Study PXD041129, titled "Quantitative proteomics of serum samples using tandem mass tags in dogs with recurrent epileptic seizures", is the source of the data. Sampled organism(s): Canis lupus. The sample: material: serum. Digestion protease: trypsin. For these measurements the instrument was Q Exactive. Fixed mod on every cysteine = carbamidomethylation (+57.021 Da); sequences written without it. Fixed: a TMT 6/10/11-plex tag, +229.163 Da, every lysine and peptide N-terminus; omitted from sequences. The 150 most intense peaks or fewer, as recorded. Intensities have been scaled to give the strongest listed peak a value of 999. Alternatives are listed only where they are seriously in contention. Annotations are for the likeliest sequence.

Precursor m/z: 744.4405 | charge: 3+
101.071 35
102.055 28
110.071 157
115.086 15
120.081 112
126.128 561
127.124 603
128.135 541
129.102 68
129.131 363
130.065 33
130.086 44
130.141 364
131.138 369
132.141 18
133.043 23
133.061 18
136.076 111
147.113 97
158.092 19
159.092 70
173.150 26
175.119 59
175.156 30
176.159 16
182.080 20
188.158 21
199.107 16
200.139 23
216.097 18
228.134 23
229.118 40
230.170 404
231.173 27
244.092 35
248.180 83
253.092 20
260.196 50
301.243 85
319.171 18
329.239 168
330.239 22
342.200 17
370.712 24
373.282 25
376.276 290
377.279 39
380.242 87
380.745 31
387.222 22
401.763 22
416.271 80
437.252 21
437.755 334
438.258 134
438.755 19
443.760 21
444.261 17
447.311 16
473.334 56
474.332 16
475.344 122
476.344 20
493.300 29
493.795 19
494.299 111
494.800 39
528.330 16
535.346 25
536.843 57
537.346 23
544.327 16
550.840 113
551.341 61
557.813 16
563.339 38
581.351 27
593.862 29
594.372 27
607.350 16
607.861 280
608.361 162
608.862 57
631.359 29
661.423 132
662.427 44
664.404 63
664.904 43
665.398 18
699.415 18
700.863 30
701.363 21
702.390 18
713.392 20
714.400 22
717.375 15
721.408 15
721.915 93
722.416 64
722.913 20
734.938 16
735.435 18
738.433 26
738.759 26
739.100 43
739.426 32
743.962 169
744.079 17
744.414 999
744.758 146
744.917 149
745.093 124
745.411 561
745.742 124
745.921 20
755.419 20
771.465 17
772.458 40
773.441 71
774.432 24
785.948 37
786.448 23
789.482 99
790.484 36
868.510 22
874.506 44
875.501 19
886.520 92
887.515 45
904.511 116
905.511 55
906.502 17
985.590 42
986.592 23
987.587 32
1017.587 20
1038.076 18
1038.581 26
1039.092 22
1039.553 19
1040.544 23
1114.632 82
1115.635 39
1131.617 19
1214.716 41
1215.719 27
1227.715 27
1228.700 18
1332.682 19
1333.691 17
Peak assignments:
- 376.276: y1+
- 475.344: y2+
- 661.423: y3+
- 789.482: y4+
- 904.511: y5+
- 1017.587: y6+
- 380.242: b3++
- 874.506: b4+
- 437.755: b4++
- 987.587: b5+
- 494.299: b5++
- 550.840: b6++
- 1214.716: b7+
- 607.861: b7++
- 664.404: b8++
- 721.915: b9++
- 785.948: b10++
- 772.458: y4-NH3+
- 557.813: y7-NH3++
- 738.433: precursor-H2O+++
- 200.139: int. LN-CO
- 216.097: int. N[+0.9840]Q-CO
- 228.134: int. LN
- 229.118: int. DL
- 244.092: int. N[+0.9840]Q
- 342.200: int. DLL
- 101.071: Imm-Q
- 159.092: Imm-W
- 230.170: whole tag
- 126.128: reporter ion
- 127.124: reporter ion
- 128.135: reporter ion
- 129.131: reporter ion
- 130.141: reporter ion
- 131.138: reporter ion
- 132.141: reporter ion M+1
- 231.173: whole tag M+1
- 377.279: y1+ M+1
- 380.745: b3++ M+1
- 438.258: b4++ M+1
- 438.755: b4++ M+2
- 476.344: y2+ M+1
- 494.800: b5++ M+1
- 551.341: b6++ M+1
- 608.361: b7++ M+1
- 608.862: b7++ M+2
- 662.427: y3+ M+1
- 664.904: b8++ M+1
- 722.416: b9++ M+1
- 722.913: b9++ M+2
- 786.448: b10++ M+1
- 790.484: y4+ M+1
- 905.511: y5+ M+1
- 1215.719: b7+ M+1
Peptide call: KGDDLLNIN[+0.9840]QWVK 99%
Modified residues: deamidation on N9
Chemical formula: C93[13C]12H170N21[15N]3O28
Matched intensity: 55%
Bond coverage: 10 of 12
Order not shown by the fragments: K1-D3